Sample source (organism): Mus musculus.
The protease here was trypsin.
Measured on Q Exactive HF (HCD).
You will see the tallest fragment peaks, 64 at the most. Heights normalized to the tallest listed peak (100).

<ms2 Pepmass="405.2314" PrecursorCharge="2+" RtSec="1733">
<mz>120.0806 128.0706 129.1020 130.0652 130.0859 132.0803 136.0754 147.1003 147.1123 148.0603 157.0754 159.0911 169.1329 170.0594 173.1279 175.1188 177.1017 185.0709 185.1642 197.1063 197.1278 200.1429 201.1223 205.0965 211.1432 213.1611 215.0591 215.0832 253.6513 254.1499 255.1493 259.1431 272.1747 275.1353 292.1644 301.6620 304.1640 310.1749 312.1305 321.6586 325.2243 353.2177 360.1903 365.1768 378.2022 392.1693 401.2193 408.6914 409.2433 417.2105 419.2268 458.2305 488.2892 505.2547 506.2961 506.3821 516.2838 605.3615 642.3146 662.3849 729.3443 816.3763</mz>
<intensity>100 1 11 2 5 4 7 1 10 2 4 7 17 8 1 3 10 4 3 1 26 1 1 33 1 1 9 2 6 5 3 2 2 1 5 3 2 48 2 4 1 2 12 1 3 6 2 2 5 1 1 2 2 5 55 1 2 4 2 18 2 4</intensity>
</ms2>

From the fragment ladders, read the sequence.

A precursor at m/z 405.2314 with charge 2+ means a neutral mass of 808.448 Da.

Stepping through the y ions from the C-terminus, beginning from water plus a proton (19.018):
y1 147.1123: +128.0945 = K
y2 310.1749: +163.0626 = Y
y3 409.2433: +99.0684 = V
y4 506.2961: +97.0528 = P
y5 605.3615: +99.0654 = V
y6 662.3849: +57.0234 = G
From the last y ion to the intact peptide (MH+): 147.07 = F

Reading from the N-terminal end, the b series starts at a proton (1.007):
b2 205.0965: +204.0892 = a gap consistent with F + G
b3 304.1640: +99.0675 = V
b4 401.2193: +97.0553 = P
The whole peptide (MH+ - H2O) lies 390.23 above the last b ion, matching a stretch of undetermined residues

Peptide matched to the spectrum: FGVPVYK, computed mass 808.448 Da.

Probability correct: 99%
Identified fragments:
120.0806	imm. F
506.2961	y4+
310.1749	y2+
205.0965	b2+
197.1278	internal VP
662.3849	y6+
169.1329	internal VP-CO
360.1903	internal PVY
129.1020	y1-H2O+
147.1123	y1+
177.1017	a2+
136.0754	imm. Y
253.6513	y4++
409.2433	y3+
292.1644	y2-H2O+
254.1499	internal GVP
130.0859	y1-NH3+
605.3615	y5+
353.2177	internal GVPV
401.2193	b4+
304.1640	b3+